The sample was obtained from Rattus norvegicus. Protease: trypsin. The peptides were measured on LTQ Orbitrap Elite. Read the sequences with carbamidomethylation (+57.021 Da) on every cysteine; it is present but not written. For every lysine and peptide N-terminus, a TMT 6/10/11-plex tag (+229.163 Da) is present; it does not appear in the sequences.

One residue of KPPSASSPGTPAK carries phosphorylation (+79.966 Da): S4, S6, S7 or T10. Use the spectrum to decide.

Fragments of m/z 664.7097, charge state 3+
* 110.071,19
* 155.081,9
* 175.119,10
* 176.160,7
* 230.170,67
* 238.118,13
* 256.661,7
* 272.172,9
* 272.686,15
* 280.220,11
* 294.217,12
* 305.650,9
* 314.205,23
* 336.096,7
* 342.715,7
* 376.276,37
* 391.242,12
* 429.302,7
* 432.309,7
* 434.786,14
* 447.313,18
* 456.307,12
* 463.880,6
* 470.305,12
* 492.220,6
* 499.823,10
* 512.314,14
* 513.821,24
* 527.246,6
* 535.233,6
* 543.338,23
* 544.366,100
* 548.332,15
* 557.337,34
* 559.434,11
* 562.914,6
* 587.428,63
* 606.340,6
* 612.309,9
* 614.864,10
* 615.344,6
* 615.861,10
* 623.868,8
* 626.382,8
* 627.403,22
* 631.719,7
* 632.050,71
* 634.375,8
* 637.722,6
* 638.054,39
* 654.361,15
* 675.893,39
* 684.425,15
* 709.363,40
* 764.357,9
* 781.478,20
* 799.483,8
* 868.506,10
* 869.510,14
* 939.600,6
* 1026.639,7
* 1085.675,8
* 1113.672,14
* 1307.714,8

The ion evidence from b(7)^2 at 557.337, b(9)^2 at 634.375 and b(7) at 1113.672 matches a modified T10 and not a modification on S7. Judged by b(6)^2 at 513.821, b(7)^2 at 557.337 and b(7) at 1113.672, the fit is to T10 and not to S6. The assignment to T10 agrees with b(4)^2 at 434.786, b(6)^2 at 513.821 and b(7)^2 at 557.337, while the assignment to S4 does not. The residue carrying it is T10: KPPSASSPGT[Phospho]PAK.

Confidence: 99%
Annotated peaks: y(1) +K 376.276, y(2) +A 447.313, y(3) +P 544.366, y(3)^2 272.686, b(1) +K 587.428, b(1)^2 294.217, b(4)^2 +PPS 434.786, b(5) +A 939.600, b(5)^2 470.305, b(6) +S 1026.639, b(6)^2 513.821, b(7) +S 1113.672, b(7)^2 557.337, b(9)^2 +PG 634.375, y(2)-H2O 429.302, y(4)-H3PO4 627.403, y(4)-H3PO4^2 314.205, y(5)-H3PO4 684.425, y(5)-H3PO4^2 342.715, y(6)-H3PO4 781.478, y(6)-H3PO4^2 391.242, y(7)-H3PO4 868.506, y(12)-H3PO4 1307.714, y(12)-H3PO4^2 654.361, b(7)-H2O^2 548.332, b(10)-H3PO4^2 675.893, a(1) 559.434, a(7) 1085.675, p-H3PO4^3 632.050, int(PG) 155.081, int(PGT[Phospho]) 336.096, int(PPSASS) 527.246, tag ion 230.170